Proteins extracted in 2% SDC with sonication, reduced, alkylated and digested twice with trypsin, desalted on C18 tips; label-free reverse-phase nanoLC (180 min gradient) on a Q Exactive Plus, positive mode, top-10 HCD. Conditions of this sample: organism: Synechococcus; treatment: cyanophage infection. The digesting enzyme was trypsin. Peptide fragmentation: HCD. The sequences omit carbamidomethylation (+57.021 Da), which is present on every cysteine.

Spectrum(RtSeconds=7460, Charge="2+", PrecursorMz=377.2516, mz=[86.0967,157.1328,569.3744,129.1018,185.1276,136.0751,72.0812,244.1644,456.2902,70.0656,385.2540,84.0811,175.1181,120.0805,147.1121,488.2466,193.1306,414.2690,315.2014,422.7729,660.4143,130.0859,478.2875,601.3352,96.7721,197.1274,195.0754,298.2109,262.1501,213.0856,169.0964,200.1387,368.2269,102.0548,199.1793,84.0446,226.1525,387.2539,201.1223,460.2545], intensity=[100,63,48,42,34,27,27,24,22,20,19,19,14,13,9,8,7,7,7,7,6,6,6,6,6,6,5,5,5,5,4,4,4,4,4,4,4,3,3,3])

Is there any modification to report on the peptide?
No.

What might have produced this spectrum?
ALLAPLR
Estimated confidence: strong, 95%
Runners-up: none found

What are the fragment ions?
70.0656 is Imm-P, 86.0967 is Imm-L/I, 157.1328 is a2, 169.0964 is int(AP), 175.1181 is y1, 185.1276 is b2, 298.2109 is b3, 368.2269 is y3-17, 385.2540 is y3, 456.2902 is y4, 569.3744 is y5

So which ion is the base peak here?
Peak at m/z 86.0967, assigned Imm-L/I: the immonium ion of leucine or isoleucine.

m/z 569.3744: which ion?
The ion y5 gives the peak at m/z 569.3744; it corresponds to the last 5 residues (LAPLR), charge 1+.

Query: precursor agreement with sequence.
theoretical_mz=377.2527; error=-2.9 ppm.

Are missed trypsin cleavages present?
Count: 0.